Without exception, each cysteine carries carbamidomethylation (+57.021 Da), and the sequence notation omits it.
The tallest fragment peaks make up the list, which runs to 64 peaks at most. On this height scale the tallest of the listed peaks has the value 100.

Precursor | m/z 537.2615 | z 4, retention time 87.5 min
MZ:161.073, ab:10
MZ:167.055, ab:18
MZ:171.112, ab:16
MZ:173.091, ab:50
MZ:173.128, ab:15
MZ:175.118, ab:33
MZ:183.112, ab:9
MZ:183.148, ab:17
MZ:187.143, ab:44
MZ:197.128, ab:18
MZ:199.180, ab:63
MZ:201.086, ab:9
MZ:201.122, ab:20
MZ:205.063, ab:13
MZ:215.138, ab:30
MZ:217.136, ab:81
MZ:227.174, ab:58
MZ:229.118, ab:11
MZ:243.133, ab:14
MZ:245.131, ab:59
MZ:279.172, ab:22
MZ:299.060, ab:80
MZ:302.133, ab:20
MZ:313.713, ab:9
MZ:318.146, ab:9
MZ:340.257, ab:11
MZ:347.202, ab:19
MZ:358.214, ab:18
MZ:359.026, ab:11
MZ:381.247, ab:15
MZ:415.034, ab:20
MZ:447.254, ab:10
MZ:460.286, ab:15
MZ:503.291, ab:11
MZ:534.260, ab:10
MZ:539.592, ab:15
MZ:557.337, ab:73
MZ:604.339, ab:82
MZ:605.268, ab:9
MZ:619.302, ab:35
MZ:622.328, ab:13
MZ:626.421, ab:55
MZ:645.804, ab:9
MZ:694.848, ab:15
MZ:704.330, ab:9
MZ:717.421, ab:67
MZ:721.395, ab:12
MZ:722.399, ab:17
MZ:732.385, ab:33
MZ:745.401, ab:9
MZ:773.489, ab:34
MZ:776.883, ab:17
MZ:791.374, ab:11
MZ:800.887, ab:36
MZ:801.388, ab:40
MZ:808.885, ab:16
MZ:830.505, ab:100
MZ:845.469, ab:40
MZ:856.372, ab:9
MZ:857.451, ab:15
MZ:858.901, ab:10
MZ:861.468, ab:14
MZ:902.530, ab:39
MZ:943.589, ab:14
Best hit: LGM[Oxidation]LDPDERDKDGMPLTAR
Confidence: 0.99
PTMs: oxidation on M3
Elemental formula: C88H148N26O32S2
Monoisotopic mass: 2145.0194 Da
Precursor mass error: -1.2 ppm
Intensity explained: 17%
Bond coverage: 9 of 18
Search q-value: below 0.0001
Protein match: Peroxiredoxin-6 (prdx6, A0A671V7L5)
Residues: 112-130
Taxon: Sparus aurata
Neutral mass: 2145.017 Da
Annotated peaks:
171.112 → b2
175.118 → y1
279.172 → y5^2
318.146 → b3
347.202 → y3
460.286 → y4
534.260 → y14^3
557.337 → y5
694.848 → y12^2
745.401 → y7
800.887 → y14^2
801.388 → y14^2 iso1

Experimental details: The analysed material came from Sparus aurata. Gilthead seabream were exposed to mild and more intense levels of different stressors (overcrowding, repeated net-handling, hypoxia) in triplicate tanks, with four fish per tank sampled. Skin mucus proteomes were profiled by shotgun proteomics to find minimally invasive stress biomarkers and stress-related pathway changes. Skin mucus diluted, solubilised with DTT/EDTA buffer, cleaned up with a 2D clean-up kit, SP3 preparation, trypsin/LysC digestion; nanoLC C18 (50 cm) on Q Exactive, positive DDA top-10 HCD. Conditions of this sample: material: skin mucus; treatment: hypoxia. For digestion, trypsin was used. Acquisition was done on Q Exactive.